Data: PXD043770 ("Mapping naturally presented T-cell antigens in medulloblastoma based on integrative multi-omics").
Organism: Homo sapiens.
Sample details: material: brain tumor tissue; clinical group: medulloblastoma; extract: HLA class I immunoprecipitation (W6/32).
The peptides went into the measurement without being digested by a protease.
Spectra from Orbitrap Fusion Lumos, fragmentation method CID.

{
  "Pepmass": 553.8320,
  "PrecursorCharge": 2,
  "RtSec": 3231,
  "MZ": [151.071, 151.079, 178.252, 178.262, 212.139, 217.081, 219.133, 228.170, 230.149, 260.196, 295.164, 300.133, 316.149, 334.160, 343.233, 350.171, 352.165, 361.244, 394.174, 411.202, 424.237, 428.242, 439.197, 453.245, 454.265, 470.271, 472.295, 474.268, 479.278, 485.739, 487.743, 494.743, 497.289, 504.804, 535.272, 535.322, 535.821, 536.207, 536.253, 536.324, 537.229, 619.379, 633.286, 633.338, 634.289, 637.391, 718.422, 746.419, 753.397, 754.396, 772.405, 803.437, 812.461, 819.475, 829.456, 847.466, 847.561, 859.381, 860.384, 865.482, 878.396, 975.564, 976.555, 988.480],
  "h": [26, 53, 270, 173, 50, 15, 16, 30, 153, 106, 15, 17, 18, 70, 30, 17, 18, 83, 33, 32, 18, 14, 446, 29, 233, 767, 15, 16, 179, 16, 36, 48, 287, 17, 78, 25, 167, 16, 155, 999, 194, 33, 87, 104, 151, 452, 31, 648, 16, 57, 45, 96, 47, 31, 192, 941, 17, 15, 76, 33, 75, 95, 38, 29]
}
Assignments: TK-H2O internal = 212.139 | TK internal = 230.149 | y2 = 260.196 | y3-H2O = 343.233 | y3 = 361.244 | b7^2 = 424.237 | b4-NH3 = 453.245 | b4 = 470.271 | b8-H2O^2 = 479.278 | y5-H2O = 619.379 | b5 = 633.338 | y5 = 637.391 | a6 = 718.422 | b6 = 746.419 | a7 = 819.475 | b7-H2O = 829.456 | b7 = 847.466 | b8 = 975.564
Shortlist:
* RVVDYLTKL, 0.99
Formula: C51H87N13O14
Mass error: -0.1 ppm
Share of listed intensity explained: 48%
Protein match: 5'-nucleotidase domain-containing protein 1 (NT5DC1, Q5TFE4)
Protein's organism: Homo sapiens
Residues whose order the peaks leave open: R1-D4